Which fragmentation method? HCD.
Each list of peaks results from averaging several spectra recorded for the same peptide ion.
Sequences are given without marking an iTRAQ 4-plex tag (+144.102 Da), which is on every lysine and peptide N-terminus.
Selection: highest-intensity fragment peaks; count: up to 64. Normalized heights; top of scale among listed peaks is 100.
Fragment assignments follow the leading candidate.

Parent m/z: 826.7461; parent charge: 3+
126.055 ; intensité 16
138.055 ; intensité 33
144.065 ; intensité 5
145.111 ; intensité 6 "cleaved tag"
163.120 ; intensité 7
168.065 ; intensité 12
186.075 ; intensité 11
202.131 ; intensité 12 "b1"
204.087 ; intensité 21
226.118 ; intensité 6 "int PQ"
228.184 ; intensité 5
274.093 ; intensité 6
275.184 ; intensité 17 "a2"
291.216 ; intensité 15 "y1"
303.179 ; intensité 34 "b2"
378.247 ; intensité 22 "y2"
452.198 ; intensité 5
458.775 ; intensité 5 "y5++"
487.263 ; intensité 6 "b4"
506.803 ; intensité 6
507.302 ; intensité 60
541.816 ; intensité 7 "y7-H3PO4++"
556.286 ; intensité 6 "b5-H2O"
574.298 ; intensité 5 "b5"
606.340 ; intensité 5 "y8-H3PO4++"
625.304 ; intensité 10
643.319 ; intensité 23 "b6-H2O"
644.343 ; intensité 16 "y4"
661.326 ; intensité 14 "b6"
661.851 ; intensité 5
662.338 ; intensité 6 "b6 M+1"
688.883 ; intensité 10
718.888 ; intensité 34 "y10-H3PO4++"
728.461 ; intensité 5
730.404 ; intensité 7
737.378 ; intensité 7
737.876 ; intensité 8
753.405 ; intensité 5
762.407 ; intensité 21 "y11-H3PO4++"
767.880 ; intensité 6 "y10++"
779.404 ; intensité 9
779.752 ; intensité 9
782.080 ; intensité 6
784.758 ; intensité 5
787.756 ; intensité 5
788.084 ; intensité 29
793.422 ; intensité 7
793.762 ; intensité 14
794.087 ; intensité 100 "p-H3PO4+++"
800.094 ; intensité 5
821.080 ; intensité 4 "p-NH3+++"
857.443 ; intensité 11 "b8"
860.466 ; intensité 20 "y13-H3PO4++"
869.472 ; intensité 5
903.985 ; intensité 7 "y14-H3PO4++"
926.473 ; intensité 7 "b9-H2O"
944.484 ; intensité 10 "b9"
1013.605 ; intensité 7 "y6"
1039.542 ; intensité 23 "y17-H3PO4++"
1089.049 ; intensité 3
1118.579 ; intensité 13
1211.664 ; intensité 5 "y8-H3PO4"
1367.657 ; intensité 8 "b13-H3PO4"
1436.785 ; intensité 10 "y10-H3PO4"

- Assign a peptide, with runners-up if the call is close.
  {"GTPSSSPVSPQES(ph)PKHESK": 0.99}

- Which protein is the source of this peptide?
  Sorbin and SH3 domain-containing protein 1 (Sorbs1, Q62417), residues 50 to 68.

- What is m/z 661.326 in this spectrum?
  The m/z 661.326 peak is b6, meaning the first 6 residues (GTPSSS), charge 1+.